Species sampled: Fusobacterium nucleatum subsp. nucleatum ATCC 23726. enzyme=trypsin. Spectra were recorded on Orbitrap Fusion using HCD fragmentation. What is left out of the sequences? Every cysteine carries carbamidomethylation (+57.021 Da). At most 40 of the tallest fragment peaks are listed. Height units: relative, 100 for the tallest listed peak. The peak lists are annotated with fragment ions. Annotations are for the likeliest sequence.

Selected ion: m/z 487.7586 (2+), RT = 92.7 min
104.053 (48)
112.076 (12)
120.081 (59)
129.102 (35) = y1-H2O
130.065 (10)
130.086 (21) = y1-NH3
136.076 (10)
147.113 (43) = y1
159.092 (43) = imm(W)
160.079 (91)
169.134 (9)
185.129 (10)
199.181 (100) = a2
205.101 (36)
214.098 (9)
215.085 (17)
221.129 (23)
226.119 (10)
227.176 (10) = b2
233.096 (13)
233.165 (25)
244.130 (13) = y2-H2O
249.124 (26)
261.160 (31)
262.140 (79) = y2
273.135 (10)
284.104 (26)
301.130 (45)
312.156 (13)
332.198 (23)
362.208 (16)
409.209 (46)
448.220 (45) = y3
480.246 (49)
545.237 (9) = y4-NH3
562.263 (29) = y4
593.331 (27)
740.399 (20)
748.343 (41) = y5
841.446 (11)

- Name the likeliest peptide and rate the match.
  LIWNWDK
Confidence: near certain, 99%
Other contenders: none
Likely also present: MTFLAFDK [z=2] - 233.096 is b2 | 409.209 is y3 | 480.246 is y4 | 593.331 is y5 | 740.399 is y6 | 841.446 is y7